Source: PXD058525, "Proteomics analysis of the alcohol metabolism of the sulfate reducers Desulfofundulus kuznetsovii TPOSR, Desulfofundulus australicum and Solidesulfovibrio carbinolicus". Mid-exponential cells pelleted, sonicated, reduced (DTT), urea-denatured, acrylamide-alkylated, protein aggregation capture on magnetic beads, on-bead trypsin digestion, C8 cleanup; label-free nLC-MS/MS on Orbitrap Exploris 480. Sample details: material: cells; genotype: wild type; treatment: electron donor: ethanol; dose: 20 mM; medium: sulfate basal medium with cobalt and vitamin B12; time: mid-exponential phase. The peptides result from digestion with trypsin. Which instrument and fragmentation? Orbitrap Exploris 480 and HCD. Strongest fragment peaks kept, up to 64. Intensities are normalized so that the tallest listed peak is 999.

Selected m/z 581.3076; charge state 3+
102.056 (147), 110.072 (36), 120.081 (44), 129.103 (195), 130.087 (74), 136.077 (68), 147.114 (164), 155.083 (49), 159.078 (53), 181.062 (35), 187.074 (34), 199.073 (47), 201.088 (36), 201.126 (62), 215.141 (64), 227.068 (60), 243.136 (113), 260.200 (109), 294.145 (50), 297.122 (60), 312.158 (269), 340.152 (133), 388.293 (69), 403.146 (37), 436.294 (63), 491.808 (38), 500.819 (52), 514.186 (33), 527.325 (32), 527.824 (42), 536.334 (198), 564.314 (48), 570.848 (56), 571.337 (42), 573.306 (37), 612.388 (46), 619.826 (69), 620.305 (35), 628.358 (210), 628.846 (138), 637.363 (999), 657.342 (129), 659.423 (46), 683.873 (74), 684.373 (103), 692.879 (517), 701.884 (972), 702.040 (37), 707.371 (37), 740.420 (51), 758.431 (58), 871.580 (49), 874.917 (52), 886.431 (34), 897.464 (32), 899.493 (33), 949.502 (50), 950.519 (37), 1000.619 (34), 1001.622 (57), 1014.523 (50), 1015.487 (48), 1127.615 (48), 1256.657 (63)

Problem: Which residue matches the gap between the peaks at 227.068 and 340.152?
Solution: A residue mass of 113.084, that of leucine or isoleucine (L/I), matches the observed gap of 113.084.

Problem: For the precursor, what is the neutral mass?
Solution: Multiplying (m/z − 1.00728) by 3 gives a neutral mass of 1740.901 Da.

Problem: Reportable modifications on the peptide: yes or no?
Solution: Yes. What should be reported: cyclisation to pyroglutamate on the N-terminus.

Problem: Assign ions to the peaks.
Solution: 102.056 immonium E, 129.103 y1-H2O, 130.087 y1-NH3, 147.114 y1, 159.078 int. SA, 199.073 a2, 201.088 int. AE, 215.141 int. IE-CO, 227.068 b2, 243.136 int. IE, 260.200 y2, 312.158 a3, 340.152 b3, 388.293 y3, 403.146 int. EDSA, 436.294 y7++, 491.808 y8-H2O++, 500.819 y8++, 527.325 y9-H2O++, 527.824 y9-NH3++, 536.334 y9++, 570.848 y10-H2O++, 571.337 y10-NH3++, 620.305 b11++, 628.358 y11-H2O++, 628.846 y11-NH3++, 637.363 y11++, 659.423 y5, 692.879 y12-H2O++, 701.884 y12++, 758.431 y13++, 871.580 y7, 1000.619 y8

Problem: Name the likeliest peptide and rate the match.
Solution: (-17.03)-QDIEDSAELVRDKLK (0.99)